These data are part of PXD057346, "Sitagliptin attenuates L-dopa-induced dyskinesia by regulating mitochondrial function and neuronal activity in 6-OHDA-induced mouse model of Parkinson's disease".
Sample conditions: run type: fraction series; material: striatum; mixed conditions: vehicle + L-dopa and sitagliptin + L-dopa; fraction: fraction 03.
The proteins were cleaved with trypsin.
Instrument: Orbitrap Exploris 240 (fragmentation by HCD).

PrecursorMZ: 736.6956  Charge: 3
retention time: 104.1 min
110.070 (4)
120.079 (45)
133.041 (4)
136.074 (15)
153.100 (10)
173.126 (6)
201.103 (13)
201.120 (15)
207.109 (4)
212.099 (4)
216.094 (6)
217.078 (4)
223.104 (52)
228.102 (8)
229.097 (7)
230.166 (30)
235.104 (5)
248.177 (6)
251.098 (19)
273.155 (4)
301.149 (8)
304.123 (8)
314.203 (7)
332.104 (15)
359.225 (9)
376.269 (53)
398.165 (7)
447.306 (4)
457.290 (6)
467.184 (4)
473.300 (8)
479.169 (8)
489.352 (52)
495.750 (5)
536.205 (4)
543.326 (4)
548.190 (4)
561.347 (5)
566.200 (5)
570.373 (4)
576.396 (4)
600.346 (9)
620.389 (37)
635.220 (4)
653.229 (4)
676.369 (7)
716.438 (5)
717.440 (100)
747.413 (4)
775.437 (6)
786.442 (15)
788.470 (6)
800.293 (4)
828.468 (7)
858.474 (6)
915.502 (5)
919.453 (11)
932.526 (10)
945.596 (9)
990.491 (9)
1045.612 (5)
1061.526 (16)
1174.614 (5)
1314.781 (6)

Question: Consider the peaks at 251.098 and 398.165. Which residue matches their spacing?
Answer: Spacing 147.067 -> phenylalanine (F), residue mass 147.068.

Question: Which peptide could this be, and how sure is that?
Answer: SYFSSFTDDIISQPMLK(tmt), 0.99

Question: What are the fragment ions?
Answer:
717.44,y4
376.27,y1
489.35,y2
223.10,a2
120.08,imm F
620.39,y3
230.17,intact tag
251.10,b2
201.12,int. IS
136.07,imm Y
332.10,int. TDD
201.10,int. PM-28
932.53,y6
359.23,y4^2
479.17,int. FTDD
229.10,int. PM
314.20,int. IIS
398.17,b3
828.47,y5-17
216.09,int. SQ
173.13,int. IS-28
235.10,int. FS
915.50,y6-17
1045.61,y7
207.11,int. FS-28
467.18,b4-18
217.08,int. TD